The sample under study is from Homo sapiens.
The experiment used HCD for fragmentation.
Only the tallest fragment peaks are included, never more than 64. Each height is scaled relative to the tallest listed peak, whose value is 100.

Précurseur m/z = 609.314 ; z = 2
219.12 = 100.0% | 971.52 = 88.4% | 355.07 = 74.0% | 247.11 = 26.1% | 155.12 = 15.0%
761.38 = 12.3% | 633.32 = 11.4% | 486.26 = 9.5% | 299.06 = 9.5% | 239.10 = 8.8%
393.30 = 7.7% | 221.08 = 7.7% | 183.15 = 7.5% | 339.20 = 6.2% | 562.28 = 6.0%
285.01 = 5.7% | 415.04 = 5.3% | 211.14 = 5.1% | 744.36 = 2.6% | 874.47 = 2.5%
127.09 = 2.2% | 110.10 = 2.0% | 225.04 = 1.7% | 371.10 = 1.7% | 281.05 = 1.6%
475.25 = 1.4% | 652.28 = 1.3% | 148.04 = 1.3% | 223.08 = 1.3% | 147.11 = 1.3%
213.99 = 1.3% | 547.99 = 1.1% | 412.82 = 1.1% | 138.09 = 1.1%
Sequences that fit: {"M[Oxidation]VPLQASAQEK": "99%"}
Mods: oxidation on M1
Matched intensity: 65%
Bond coverage: 7 of 10
Protein: Solute carrier family 22 member 6 (SLC22A6, Q4U2R8)
Location: 550-560
Protein's organism: Homo sapiens
Measured neutral mass: 1216.613 Da
Residues the ladder does not order: M1-V2, A8-E10
Labelled peaks:
219.12 = 100.0% (a2+) | 971.52 = 88.4% (y9+) | 355.07 = 74.0% (n/a) | 247.11 = 26.1% (b2+) | 155.12 = 15.0% (n/a)
761.38 = 12.3% (y7+) | 633.32 = 11.4% (y6+) | 486.26 = 9.5% (y9++) | 299.06 = 9.5% (n/a) | 239.10 = 8.8% (n/a)
393.30 = 7.7% (n/a) | 221.08 = 7.7% (n/a) | 183.15 = 7.5% (PL-CO internal) | 339.20 = 6.2% (PLQ internal) | 562.28 = 6.0% (y5+)
285.01 = 5.7% (n/a) | 415.04 = 5.3% (n/a) | 211.14 = 5.1% (PL internal) | 744.36 = 2.6% (y7-NH3+) | 874.47 = 2.5% (y8+)
127.09 = 2.2% (n/a) | 110.10 = 2.0% (n/a) | 225.04 = 1.7% (n/a) | 371.10 = 1.7% (n/a) | 281.05 = 1.6% (n/a)
475.25 = 1.4% (y4+) | 652.28 = 1.3% (n/a) | 148.04 = 1.3% (n/a) | 223.08 = 1.3% (n/a) | 147.11 = 1.3% (y1+)
213.99 = 1.3% (n/a) | 547.99 = 1.1% (n/a) | 412.82 = 1.1% (n/a) | 138.09 = 1.1% (n/a)